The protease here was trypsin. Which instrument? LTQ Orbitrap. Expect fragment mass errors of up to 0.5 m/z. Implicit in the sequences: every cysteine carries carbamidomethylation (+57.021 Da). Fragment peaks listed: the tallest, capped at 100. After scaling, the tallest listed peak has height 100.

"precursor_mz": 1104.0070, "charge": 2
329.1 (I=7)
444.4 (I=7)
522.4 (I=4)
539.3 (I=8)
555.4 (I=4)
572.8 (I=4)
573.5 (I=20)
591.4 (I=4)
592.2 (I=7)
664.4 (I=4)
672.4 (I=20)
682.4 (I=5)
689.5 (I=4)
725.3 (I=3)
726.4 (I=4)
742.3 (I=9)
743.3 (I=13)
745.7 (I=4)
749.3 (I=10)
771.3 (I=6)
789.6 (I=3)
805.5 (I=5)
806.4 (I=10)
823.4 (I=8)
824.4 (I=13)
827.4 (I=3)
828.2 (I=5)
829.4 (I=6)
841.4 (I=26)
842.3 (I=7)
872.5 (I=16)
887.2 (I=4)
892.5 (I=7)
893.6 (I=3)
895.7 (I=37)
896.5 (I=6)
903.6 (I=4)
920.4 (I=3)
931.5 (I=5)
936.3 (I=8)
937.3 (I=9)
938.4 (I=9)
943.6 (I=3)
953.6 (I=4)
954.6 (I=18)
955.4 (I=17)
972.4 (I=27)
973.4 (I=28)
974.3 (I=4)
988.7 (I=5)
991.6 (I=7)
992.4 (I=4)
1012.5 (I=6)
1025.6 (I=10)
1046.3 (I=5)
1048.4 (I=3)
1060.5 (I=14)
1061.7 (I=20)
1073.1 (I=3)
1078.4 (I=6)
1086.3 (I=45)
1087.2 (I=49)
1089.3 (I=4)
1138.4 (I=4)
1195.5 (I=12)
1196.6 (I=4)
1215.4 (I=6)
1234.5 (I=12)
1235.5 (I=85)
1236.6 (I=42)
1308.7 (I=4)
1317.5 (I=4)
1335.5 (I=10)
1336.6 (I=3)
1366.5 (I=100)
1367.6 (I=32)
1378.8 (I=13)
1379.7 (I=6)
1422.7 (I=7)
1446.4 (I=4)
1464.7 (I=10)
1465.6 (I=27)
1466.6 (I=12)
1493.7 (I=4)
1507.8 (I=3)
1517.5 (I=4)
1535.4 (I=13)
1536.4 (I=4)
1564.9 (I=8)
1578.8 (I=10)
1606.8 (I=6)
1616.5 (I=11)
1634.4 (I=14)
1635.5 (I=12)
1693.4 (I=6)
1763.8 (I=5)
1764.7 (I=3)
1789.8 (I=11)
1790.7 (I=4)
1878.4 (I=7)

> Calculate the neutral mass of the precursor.
In daltons, 2205.999, from (m/z − 1.00728) × 2.

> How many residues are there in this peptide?
The peptide is 19 residues long.

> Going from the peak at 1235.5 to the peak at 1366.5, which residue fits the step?
The residue matching the gap of 131.0 is methionine (M), residue mass 131.0.

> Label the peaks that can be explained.
y6 = 749.3; y9 = 1138.4; y10 = 1235.5; y11 = 1366.5; y12 = 1465.6; y13 = 1578.8; y15 = 1789.8; y15^2 = 895.7; b7 = 742.3; b8 = 841.4; b9 = 972.4; b7-NH3 = 725.3; b8-H2O = 823.4; b8-NH3 = 824.4; b8 isotope = 842.3; y10 isotope = 1236.6; y11 isotope = 1367.6; y12 isotope = 1466.6; y15 isotope = 1790.7

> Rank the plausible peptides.
1. DSTNPNLVMPIEFTDEEQK	98%